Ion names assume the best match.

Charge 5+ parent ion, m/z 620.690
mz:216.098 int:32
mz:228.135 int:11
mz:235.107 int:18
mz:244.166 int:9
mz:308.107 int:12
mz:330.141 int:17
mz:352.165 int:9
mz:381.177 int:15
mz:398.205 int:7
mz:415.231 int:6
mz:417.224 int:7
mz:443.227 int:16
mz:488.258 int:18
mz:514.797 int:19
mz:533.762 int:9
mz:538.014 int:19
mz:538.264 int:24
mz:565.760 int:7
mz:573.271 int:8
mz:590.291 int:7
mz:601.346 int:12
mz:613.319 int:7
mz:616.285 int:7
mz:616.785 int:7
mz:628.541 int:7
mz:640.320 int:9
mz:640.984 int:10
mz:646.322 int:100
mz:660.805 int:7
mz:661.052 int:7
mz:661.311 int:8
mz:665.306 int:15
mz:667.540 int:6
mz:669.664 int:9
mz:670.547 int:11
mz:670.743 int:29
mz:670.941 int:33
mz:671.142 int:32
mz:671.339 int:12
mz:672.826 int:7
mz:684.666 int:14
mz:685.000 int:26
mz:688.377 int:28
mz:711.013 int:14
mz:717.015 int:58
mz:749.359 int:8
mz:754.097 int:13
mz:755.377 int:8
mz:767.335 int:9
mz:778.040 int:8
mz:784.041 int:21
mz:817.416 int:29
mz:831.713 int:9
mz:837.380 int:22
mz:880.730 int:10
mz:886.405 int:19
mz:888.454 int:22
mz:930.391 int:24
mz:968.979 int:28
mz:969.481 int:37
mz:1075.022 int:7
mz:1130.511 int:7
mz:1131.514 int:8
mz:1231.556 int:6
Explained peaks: 216.10 b2, 228.14 int NI, 308.11 int FC(+57.02), 330.14 b3, 415.23 a4, 443.23 b4, 565.76 y9^2+, 573.27 b5-17, 590.29 b5, 616.29 y10^2+, 616.79 y10^2+ isotope, 646.32 y16^3+, 672.83 y11^2+, 684.67 y17^3+, 685.00 y17^3+ isotope, 717.02 y18^3+, 767.34 y6, 784.04 y20^3+, 831.71 b21^3+, 837.38 y21^3+, 886.41 y22^3+, 930.39 y7, 968.98 y16^2+, 969.48 y16^2+ isotope, 1075.02 y18^2+, 1130.51 y9, 1131.51 y9 isotope, 1231.56 y10
Putative peptide: TNNIFC(+57.02)SNPN(+0.98)HRTPTLTSIYC(+57.02)RGC(+57.02)SK, probability 0.90; TNNIFC(+57.02)SN(+0.98)PNHRTPTLTSIYC(+57.02)RGC(+57.02)SK, probability 0.10
The site of the modification is ambiguous.
Elemental formula: C128H203N41O43S3
Order not fixed by the main ion series: T1-N2, S7-N8, H11-T15, S18-I19, R22-K26

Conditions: The biological source of the sample is Homo sapiens. Recorded for this sample: strain: U2OS; treatment: hydroxyurea; time: 2 h; extract: His10-SUMO-2 conjugate purification (denaturing). Protein digestion was performed with trypsin. Note that fragmentation was by HCD.